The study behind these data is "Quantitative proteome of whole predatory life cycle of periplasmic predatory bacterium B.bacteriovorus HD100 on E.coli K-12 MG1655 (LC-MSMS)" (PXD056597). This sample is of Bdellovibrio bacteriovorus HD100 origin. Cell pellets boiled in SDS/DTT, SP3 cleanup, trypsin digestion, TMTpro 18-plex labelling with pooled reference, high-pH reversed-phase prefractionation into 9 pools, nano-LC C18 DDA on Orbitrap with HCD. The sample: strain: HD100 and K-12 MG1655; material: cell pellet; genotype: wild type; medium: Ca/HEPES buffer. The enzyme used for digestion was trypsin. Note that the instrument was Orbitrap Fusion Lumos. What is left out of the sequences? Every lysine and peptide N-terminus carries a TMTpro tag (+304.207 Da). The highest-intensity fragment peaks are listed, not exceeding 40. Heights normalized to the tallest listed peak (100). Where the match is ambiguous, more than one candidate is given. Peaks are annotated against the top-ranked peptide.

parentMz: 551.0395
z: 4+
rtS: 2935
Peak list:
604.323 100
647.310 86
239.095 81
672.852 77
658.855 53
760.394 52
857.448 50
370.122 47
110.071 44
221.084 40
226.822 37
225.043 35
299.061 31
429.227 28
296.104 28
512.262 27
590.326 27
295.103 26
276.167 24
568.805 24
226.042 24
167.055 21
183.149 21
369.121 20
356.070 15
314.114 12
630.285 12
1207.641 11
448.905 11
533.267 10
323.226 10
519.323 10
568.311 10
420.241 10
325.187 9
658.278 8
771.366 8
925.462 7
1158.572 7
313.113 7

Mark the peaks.
  276.167 y_2
  533.267 y_4
  647.310 y_5
  760.394 y_6
  857.448 y_7
  429.227 y_7(2+)
  420.241 b_1
  512.262 b_6(2+)
  568.805 b_7(2+)
  1207.641 b_8
  604.323 b_8(2+)
  672.852 b_9(2+)
  448.905 b_9(3+)
  630.285 y_5-NH3
  325.187 PLN internal
  110.071 immonium H

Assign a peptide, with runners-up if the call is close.
DGQFRDIAHPLNQETR, 99%

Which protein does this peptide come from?
Putative septation protein SpoVG (spoVG, Q6MJH6), residues 53 to 68.

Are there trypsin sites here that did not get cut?
Missed cleavage count: 1; located after R5.

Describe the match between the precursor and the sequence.
The calculated m/z is 551.0400, so the error is -0.9 ppm.